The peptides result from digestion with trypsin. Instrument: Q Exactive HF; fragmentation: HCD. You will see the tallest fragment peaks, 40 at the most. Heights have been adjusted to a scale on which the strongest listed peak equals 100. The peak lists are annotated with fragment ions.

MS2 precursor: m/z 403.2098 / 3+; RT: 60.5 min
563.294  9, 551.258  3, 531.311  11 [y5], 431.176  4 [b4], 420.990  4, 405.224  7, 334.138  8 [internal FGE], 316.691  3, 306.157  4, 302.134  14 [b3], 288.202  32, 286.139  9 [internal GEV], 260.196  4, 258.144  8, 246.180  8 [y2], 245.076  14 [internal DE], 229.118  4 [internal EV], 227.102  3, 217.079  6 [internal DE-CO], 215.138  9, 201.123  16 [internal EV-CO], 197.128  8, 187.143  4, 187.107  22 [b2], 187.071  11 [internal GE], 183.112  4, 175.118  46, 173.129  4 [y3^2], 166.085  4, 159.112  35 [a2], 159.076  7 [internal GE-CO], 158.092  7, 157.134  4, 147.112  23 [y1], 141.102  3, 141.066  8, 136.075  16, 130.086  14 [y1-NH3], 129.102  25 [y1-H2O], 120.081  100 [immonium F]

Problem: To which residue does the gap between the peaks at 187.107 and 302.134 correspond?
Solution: Observed difference: 115.027. Matching residue: aspartate (D). Residue mass: 115.027.

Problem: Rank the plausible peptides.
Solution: {"SVDEVFGEVVK": "99%"}

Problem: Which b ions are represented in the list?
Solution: b2, b3 and b4.

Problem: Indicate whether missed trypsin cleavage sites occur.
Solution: Zero missed sites.

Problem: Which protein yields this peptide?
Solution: UMP-CMP kinase (Cmpk1, Q9DBP5), residues 180 to 190.

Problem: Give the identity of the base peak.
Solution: At m/z 120.081 the ion is immonium F, which denotes the immonium ion of phenylalanine.